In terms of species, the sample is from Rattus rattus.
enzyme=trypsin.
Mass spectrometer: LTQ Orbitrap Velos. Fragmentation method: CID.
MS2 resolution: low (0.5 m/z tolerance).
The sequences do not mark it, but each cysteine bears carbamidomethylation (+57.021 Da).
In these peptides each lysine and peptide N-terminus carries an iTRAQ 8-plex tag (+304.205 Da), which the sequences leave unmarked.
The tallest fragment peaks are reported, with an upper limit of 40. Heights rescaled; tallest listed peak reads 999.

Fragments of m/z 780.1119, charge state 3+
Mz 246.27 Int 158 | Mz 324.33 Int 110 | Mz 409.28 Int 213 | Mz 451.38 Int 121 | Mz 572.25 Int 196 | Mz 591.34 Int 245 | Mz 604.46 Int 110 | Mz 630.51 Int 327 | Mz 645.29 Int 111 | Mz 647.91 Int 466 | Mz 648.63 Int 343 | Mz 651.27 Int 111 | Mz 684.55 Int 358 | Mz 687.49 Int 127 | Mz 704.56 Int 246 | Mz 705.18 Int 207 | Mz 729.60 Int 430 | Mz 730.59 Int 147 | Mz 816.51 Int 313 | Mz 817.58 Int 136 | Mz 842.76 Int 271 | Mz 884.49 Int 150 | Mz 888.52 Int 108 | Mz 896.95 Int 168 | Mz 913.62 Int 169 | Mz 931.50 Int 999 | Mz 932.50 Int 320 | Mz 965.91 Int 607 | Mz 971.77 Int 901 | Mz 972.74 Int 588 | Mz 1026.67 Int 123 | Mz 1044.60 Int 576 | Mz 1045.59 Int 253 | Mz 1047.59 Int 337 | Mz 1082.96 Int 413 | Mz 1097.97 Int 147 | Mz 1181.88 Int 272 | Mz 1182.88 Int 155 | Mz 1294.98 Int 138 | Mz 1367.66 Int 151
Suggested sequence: ILVVIEPLLIDEDYYAR
Match probability: 0.99
Other candidates: -
Molecular formula: C103[13C]7H176N23[15N]O31
Calculated mass: 2337.3139 Da
Precursor mass error: +0.0 ppm
Explained intensity: 84%
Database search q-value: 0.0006
Protein: Splicing factor 3B subunit 1 (Sf3b1, G3V7T6)
Precursor neutral mass: 2337.314 Da
Fragment matches: 931.50 (y7) | 971.77 (b6) | 965.91 (b14^2+) | 972.74 (b6 M+1) | 1044.60 (y8) | 647.91 (b9^2+) | 729.60 (b4) | 1082.96 (b16^2+) | 684.55 (y11^2+) | 1047.59 (b15^2+) | 630.51 (b3) | 932.50 (y7 M+1) | 816.51 (y6) | 1181.88 (b8) | 842.76 (b5) | 1045.59 (y8 M+1) | 704.56 (b10^2+) | 591.34 (b8^2+) | 409.28 (y3) | 572.25 (y4) | 246.27 (y2) | 1182.88 (b8 M+1) | 1367.66 (y11) | 884.49 (b13^2+) | 730.59 (b4 M+1) | 1294.98 (b9) | 817.58 (y6 M+1) | 687.49 (y5)